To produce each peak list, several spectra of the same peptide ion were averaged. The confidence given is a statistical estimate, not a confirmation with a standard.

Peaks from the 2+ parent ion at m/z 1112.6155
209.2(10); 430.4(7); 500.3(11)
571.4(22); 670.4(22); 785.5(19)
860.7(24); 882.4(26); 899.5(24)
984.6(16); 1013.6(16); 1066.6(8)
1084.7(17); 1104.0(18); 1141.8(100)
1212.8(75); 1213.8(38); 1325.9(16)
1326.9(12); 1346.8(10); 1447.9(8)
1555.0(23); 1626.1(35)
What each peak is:
860.7  y8
1141.8  y11
1212.8  y12
1325.9  y13
1555.0  y15
1626.1  y16
670.4  b7
785.5  b8
899.5  b9
1066.6  b11-NH3
1346.8  b14-H2O
571.4  a6
984.6  a10
882.4  y17^2 or b9-NH3
1104.0  prec-H2O^2
1213.8  y12 M+1
1326.9  y13 M+1
Candidate peptides:
- AVSGFHADNIAPAILGGFVLVR, probability 90%
Modifications: none | Elemental formula: C103H162N28O27 | Bond coverage: 7 of 21

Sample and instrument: The biological source of the sample is Zea mays. Fragmentation method: HCD. Fragment masses are of low resolution, good to about 0.5 m/z.